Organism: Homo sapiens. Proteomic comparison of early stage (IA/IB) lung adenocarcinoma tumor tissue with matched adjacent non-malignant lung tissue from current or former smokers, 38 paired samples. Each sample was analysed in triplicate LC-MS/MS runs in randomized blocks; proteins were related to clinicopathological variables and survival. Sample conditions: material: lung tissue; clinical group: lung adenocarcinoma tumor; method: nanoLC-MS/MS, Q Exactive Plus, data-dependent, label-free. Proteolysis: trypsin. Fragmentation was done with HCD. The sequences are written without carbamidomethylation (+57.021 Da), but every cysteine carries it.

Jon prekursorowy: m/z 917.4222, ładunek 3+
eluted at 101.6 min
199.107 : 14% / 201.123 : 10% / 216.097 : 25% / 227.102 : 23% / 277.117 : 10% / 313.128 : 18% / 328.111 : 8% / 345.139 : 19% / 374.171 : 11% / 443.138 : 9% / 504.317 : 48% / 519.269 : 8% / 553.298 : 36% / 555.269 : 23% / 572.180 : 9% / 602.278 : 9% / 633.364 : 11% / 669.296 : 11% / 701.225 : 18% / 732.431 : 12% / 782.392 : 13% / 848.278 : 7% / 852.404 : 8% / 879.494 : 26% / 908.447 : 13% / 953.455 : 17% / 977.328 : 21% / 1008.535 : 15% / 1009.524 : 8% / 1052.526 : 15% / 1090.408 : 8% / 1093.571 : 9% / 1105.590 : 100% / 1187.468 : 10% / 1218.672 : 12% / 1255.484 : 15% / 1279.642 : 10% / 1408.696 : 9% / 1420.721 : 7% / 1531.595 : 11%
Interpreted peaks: 504.317: y4; 633.364: y5 +E; 732.431: y6 +V; 879.494: y7 +F; 1008.535: y8 +E; 1105.590: y9 +P; 553.298: y9++; 1218.672: y10 +L; 216.097: b2 +SQ; 345.139: b3 +E; 555.269: b5 +PL; 1255.484: b11; 1531.595: b13 +FE; 328.111: b3-NH3; 199.107: int(EP-CO); 227.102: int(EP); 277.117: int(EF); 374.171: int(PEF); 443.138: int(PDDD); 572.180: int(PDDDE); 602.278: int(PEFVE); 701.225: int(PDDDEE)
First choice: SQEPLPDDDEEFELPEFVEPFLK selected as M+1
Match probability: 90%
Not ruled out: n/a
Molecular formula: C126H181N25O44 | From protein: Pre-mRNA-processing-splicing factor 8 (PRPF8, Q6P2Q9) | Protein positions: 367-389 | Species: Homo sapiens | Order taken from the database: S1-Q2, P4-L5, P6-E11, F12-E13, P20-K23